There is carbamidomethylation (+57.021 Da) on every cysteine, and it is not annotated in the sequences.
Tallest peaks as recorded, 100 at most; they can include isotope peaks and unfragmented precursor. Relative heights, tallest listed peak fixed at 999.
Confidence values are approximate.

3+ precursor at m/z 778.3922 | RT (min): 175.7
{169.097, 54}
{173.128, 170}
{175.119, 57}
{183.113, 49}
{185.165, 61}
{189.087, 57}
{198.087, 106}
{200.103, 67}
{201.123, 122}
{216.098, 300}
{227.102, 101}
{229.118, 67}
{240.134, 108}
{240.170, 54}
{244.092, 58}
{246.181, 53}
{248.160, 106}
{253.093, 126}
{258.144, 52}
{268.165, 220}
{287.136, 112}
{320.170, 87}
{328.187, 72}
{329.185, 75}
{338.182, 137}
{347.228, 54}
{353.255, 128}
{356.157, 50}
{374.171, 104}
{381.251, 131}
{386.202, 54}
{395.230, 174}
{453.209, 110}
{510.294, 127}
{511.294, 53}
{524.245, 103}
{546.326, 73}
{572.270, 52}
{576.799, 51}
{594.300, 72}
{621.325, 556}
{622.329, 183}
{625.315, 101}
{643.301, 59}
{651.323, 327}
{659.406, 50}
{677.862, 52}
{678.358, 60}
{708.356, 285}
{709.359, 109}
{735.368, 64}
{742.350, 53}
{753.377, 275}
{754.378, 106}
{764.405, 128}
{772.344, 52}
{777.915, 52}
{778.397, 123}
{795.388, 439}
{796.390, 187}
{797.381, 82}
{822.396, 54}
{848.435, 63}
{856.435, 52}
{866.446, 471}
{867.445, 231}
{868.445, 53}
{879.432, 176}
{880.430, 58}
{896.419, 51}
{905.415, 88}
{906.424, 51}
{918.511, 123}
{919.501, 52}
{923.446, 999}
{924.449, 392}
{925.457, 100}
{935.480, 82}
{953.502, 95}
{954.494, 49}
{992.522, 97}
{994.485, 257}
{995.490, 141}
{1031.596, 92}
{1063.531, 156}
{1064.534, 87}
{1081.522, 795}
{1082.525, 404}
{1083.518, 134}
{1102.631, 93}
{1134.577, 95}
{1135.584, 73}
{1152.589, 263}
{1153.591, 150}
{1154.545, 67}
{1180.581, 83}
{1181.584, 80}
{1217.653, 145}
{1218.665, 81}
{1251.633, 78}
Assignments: int(LS-CO) (173.128); int(LS-H2O) (183.113); int(SQ-H2O) (198.087); int(QA) (200.103); int(LS) (201.123); int(SQ) (216.098); int(PE) (227.102); int(AVS-H2O) (240.134); a(3) (240.170); int(DGA) (244.092); y(2) (248.160); int(AVS) (258.144); b(3) (268.165); int(SQA) (287.136); int(LSQ) (329.185); a(4) (353.255); int(PEF-H2O) (356.157); int(PEF) (374.171); b(4) (381.251); int(SQAV) (386.202); y(3) (395.230); b(5) (510.294); b(5)+i (511.294); y(5) (621.325); y(5)+i (622.329); b(6) (625.315); y(6) (708.356); y(6)+i (709.359); b(8)-H2O (735.368); b(8) (753.377); b(8)+i (754.378); y(7) (795.388); y(7)+i (796.390); y(9) (923.446); y(9)+i (924.449); y(9)+2i (925.457); b(10)-H2O (935.480); b(10) (953.502); y(10) (994.485); y(10)+i (995.490); b(11)-H2O (1063.531); b(11)-H2O+i (1064.534); y(11) (1081.522); y(11)+i (1082.525); b(12)-H2O (1134.577); b(12)-H2O+i (1135.584); b(12) (1152.589); b(12)+i (1153.591); y(12) (1180.581); y(12)+i (1181.584); y(13) (1251.633)
ID: GPLLEDGALSQAVSAGASSPEFTK isolated at M+1
Match confidence: 90%
Molecular formula: C101H162N26O37 | Intensity explained: 67% | Backbone bonds with an ion: 16 of 23 | From protein: Protein FAM98A (FAM98A, Q8NCA5)

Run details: Source species: Homo sapiens. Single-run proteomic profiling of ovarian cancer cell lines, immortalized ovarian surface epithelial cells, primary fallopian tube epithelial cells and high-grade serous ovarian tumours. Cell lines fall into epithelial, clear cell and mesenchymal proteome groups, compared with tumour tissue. Experimental condition: material: cell line; strain: OVSAHO. Digestion of the proteins employed trypsin. Tandem mass spectra were obtained by HCD.